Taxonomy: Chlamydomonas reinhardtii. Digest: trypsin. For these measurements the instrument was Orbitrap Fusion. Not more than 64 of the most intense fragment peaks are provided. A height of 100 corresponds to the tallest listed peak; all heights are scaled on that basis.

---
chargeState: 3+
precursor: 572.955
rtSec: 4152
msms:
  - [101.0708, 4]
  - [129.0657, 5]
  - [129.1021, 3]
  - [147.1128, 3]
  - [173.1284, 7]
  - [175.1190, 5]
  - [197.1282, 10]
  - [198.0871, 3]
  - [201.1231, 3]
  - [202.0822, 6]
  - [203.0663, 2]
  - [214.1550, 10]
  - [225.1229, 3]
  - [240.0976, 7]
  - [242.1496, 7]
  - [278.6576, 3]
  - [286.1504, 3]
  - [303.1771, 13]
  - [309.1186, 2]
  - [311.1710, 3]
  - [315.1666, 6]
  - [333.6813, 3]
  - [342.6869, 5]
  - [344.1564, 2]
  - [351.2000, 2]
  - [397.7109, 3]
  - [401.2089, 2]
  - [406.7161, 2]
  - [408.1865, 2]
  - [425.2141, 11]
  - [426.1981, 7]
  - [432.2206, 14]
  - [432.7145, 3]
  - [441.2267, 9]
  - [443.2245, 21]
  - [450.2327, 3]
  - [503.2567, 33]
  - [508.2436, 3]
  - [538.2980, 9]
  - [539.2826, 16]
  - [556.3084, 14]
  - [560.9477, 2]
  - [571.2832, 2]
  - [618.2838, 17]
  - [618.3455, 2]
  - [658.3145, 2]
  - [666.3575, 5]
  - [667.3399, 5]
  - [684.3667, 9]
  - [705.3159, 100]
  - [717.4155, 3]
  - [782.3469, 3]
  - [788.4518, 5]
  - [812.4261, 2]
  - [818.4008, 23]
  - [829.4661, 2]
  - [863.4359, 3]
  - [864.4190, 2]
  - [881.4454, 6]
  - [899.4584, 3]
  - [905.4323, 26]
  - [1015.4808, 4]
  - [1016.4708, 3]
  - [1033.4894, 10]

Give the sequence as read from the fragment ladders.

Neutral mass 1715.843 Da (precursor m/z 572.955, 3+).

The y series goes from the C-terminus, and its starting value is water plus a proton (19.018):
y1 175.1190: +156.1012 = R
y2 303.1771: +128.0581 = Q
y3 432.2206: +129.0435 = E
y4 503.2567: +71.0361 = A
y5 618.2838: +115.0271 = D
y6 705.3159: +87.0321 = S
y7 818.4008: +113.0849 = L/I
y8 905.4323: +87.0315 = S
y9 1033.4894: +128.0571 = Q
From: last y ion; to: whole peptide (MH+); difference: 683.36 = an open gap

b-ion ladder, read starting at the N-terminus, from a single proton (1.007):
b2 242.1496: +241.1423 = a gap (could be L/I + Q, in either order)
b4 443.2245: +201.0749 = a gap (could be N + S, in either order)
b5 556.3084: +113.0839 = L/I
b6 684.3667: +128.0583 = Q
b7 812.4261: +128.0594 = Q
b8 899.4584: +87.0323 = S

These singly charged ions give only part of the sequence: {241.1423}{201.0749}LQQSLSDAEQR. Leu and Ile weigh the same, so both are written L.

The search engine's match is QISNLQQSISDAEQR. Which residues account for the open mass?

QI accounts for the 241.1423 gap (calc. 241.143).
SN accounts for the 201.0749 gap (calc. 201.075).
Whole peptide: calculated 1715.844 Da, measured 1715.843.

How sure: 99%
Matched peaks:
- y1, 175.1190
- y2, 303.1771
- y3, 432.2206
- y4, 503.2567
- y5, 618.2838
- y6, 705.3159
- y7, 818.4008
- y8, 905.4323
- y9, 1033.4894
- b2, 242.1496
- b4, 443.2245
- b5, 556.3084
- b6, 684.3667
- b7, 812.4261
- b8, 899.4584
- y2-NH3, 286.1504
- y6-H2O 2+, 344.1564
- y9-H2O, 1015.4808
- y9-NH3, 1016.4708
- y9-H2O 2+, 508.2436
- b2-NH3, 225.1229
- b3-H2O, 311.1710
- b4-H2O, 425.2141
- b4-NH3, 426.1981
- b5-H2O, 538.2980
- b5-NH3, 539.2826
- b6-H2O, 666.3575
- b6-NH3, 667.3399
- b8-H2O, 881.4454
- a1, 101.0708
- a2, 214.1550
- IS-CO internal, 173.1284
- IS internal, 201.1231
- SN internal, 202.0822
- SD internal, 203.0663
- ISN internal, 315.1666